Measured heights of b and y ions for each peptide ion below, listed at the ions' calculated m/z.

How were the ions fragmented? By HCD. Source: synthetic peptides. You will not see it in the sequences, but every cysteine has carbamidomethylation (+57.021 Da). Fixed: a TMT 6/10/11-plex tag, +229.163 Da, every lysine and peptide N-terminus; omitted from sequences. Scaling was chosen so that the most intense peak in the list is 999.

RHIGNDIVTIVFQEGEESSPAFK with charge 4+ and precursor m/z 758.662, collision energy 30
346.221 400 y4++
376.276 240 y1+
389.737 40 y5++
461.756 40 b6++
483.291 80 b11+++
518.298 40 b7++
523.344 240 y2+
567.833 120 b8++
594.381 120 y3+
618.014 40 b14+++
618.357 200 b9++
674.899 440 b10++
691.434 999 y4+
693.436 40 b4+
724.433 839 b11++
778.466 160 y5+
797.967 320 b12++
861.996 320 b13++
865.498 200 y6+
922.506 40 b6+
926.518 240 b14++
955.028 80 b15++
994.541 80 y7+
1019.550 160 b16++
1084.071 40 b17++
1127.587 40 b18++
1171.103 40 b19++

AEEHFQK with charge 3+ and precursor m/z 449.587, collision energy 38
252.671 20 y2++
301.207 80 b1+
348.679 450 b4++
376.276 460 y1+
394.734 40 y4++
422.214 30 b5++
430.250 290 b2+
486.243 20 b6++
504.334 490 y2+
559.292 999 b3+
651.403 360 y3+
696.351 190 b4+
843.420 30 b5+

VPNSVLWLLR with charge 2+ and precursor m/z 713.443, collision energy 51
175.119 959 y1+
288.203 160 y2+
329.239 999 b1+
401.287 100 y3+
426.291 20 b2+
540.334 180 b3+
587.366 90 y4+
627.366 460 b4+
700.450 60 y5+
726.435 230 b5+
799.519 20 y6+
839.519 70 b6+
886.551 30 y7+
1000.594 20 y8+
1097.647 50 y9+

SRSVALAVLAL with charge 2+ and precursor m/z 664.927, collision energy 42
132.102 90 y1+
203.139 120 y2+
365.724 90 b5++
422.266 330 b6++
457.785 999 b7++
473.303 20 b2+
506.829 80 y10++
507.319 490 b8++
563.861 100 b9++
599.379 20 b10++
659.404 10 b4+
730.441 50 b5+
843.525 100 b6+
914.562 360 b7+
1012.651 20 y10+
1013.630 150 b8+
1126.715 10 b9+

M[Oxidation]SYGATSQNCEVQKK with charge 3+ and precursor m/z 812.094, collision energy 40
367.270 100 y2++
376.276 999 y1+
377.206 220 b1+
431.300 200 y3++
464.238 90 b2+
480.834 390 y4++
545.355 110 y5++
625.371 200 y6++
627.301 100 b3+
682.392 220 y7++
684.322 200 b4+
733.534 450 y2+
746.421 160 y8++
755.360 200 b5+
789.937 240 y9++
840.461 200 y10++
856.407 150 b6+
861.592 500 y3+
875.980 80 y11++
904.490 180 y12++
943.439 50 b7+
960.661 400 y4+
986.022 270 y13++
1029.538 170 y14++
1071.498 140 b8+
1089.703 210 y5+
1249.734 240 y6+
1363.777 160 y7+
1578.867 130 y9+